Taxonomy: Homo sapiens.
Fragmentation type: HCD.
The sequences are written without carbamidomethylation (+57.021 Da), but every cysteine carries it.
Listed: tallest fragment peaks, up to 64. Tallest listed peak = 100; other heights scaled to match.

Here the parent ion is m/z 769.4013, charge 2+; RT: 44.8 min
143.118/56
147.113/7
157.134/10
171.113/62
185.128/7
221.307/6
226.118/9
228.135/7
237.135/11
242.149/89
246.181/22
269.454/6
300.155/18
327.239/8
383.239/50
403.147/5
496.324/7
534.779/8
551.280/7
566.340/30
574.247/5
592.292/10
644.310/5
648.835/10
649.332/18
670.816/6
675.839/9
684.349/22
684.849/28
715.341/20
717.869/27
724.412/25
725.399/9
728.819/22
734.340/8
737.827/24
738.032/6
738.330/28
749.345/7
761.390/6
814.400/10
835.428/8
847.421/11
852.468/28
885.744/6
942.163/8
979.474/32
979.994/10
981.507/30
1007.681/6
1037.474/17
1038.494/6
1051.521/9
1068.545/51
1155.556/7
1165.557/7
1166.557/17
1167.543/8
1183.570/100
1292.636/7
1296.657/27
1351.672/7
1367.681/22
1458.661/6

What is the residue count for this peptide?
The peptide is 14 residues long.

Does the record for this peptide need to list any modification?
Nope.

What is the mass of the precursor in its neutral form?
Mass (neutral) 1536.788 Da, computed as (m/z − 1.00728) × 2.

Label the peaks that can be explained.
147.113: y1 +K
246.181: y2 +V
383.239: y3 +H
496.324: y4 +I
724.412: y6 +NN
852.468: y7 +Q
981.507: y8 +E
1068.545: y9 +S
534.779: y9(2+)
1183.570: y10 +D
592.292: y10(2+)
1296.657: y11 +L
648.835: y11(2+)
1367.681: y12 +A
684.349: y12(2+)
171.113: b2 +AV
242.149: b3 +A
814.400: b8
1155.556: b11 +NNI
1292.636: b12 +H
1051.521: y9-17
1165.557: y10-18
1166.557: y10-17
675.839: y12-17(2+)
143.118: a2
157.134: int(AL-28)
185.128: int(AL)
228.135: int(NI)
237.135: int(HV)
300.155: int(ALD)
684.849: y12(2+) iso1

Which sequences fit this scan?
AVALDSEQNNIHVK [almost certain, 99%]